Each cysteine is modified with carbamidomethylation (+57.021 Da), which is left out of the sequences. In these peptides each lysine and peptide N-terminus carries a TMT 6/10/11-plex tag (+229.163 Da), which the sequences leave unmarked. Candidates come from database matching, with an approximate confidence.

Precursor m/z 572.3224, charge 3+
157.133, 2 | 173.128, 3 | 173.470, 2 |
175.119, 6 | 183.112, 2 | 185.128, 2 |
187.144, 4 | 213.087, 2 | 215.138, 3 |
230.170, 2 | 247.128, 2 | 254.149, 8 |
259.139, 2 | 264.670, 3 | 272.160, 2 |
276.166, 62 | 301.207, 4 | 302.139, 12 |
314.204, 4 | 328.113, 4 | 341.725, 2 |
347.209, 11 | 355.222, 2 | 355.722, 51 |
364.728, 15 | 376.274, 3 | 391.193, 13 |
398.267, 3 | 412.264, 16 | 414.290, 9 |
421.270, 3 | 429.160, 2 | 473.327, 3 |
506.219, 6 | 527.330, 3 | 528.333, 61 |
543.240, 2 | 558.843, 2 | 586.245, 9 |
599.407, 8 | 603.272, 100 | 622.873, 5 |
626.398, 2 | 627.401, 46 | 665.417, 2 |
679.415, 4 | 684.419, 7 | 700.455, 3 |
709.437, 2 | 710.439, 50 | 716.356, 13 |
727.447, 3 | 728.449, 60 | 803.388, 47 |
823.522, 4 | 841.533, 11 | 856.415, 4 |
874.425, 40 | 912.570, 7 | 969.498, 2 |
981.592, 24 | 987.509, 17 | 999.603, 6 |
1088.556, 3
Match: ALNVTLASLPDDTR
Certainty: very strong, 99%
Also possible: none
Calculated monoisotopic mass: 1713.9464 Da
Precursor mass error: -0.6 ppm
Bond coverage: 13 of 13
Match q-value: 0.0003
Observed mass: 1713.945 Da
Annotation: internal-LA-CO at 157.133, y1 at 175.119, internal-LA at 185.128, internal-TL-CO at 187.144, internal-PD at 213.087, internal-TL at 215.138, cleaved tag at 230.170, internal-LAS-H2O at 254.149, y2-NH3 at 259.139, internal-LAS at 272.160, y2 at 276.166, b1 at 301.207, y5(2+) at 302.139, internal-VTL at 314.204, internal-PDD at 328.113, y3 at 391.193, b2 at 414.290, internal-PDDT at 429.160, y4 at 506.219, b3 at 528.333, y5-NH3 at 586.245, a4 at 599.407, y5 at 603.272, b4 at 627.401, a5 at 700.455, b5-H2O at 710.439, y6 at 716.356, b5 at 728.449, y7 at 803.388, b6-H2O at 823.522, b6 at 841.533, y8-H2O at 856.415, y8 at 874.425, b7 at 912.570, y9-H2O at 969.498, b8-H2O at 981.592, y9 at 987.509, b8 at 999.603, y10 at 1088.556

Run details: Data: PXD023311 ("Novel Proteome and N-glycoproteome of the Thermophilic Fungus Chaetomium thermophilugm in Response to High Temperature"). Sample: Thermochaetoides thermophila. Conditions of this sample: strain: CGMCC 3.17990; material: mycelium; medium: CCM medium; time: 3 days growth; temperature: 30, 50 and 55 °C mixed in one TMT set; fraction: 4. The digesting enzyme was trypsin. How were the spectra acquired? On Q Exactive Plus, using HCD.